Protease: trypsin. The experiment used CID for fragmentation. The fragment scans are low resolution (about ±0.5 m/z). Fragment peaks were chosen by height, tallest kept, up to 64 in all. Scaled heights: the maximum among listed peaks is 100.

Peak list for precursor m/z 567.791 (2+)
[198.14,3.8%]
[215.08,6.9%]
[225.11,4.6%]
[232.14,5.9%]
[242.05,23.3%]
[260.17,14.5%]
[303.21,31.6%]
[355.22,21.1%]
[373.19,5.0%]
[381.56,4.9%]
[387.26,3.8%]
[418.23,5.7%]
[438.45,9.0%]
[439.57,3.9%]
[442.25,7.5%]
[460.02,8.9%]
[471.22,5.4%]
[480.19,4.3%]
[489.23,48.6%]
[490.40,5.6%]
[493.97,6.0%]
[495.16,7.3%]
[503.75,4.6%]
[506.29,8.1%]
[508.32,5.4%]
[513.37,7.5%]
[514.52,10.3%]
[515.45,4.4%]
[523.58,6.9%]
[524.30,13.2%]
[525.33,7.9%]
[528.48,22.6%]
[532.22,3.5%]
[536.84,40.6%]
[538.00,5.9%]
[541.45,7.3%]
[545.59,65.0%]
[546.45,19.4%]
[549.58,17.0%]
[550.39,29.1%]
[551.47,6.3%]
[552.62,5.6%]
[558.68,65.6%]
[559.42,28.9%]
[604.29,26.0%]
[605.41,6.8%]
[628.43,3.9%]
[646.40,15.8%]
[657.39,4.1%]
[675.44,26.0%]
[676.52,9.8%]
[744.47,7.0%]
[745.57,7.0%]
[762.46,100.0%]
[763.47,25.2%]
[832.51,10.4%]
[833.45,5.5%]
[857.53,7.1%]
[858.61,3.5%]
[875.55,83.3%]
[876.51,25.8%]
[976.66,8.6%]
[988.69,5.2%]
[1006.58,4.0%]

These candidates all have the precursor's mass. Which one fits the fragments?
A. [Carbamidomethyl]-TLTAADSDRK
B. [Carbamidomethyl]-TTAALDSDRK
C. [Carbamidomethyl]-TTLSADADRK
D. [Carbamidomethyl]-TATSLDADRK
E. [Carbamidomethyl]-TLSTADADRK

C fits best. Matches among the b and y ions: 11 for A, 11 for B, 17 for C, 9 for D and 11 for E.

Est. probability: 0.85
Fragment assignments: a2 = 232.14, b2-18 = 242.05, b2 = 260.17, y2 = 303.21, b3-18 = 355.22, y3 = 418.23, y8^2+ = 438.45, b4-18 = 442.25, y4 = 489.23, y4 isotope = 490.40, b5-18 = 513.37, parent-18^2+ = 558.68, y5 = 604.29, y5 isotope = 605.41, b6-18 = 628.43, b6 = 646.40, y6-18 = 657.39, y6 = 675.44, y6 isotope = 676.52, y7-18 = 744.47, y7 = 762.46, y7 isotope = 763.47, b8 = 832.51, b8 isotope = 833.45, y8-18 = 857.53, y8 = 875.55, y8 isotope = 876.51, y9 = 976.66, b9 = 988.69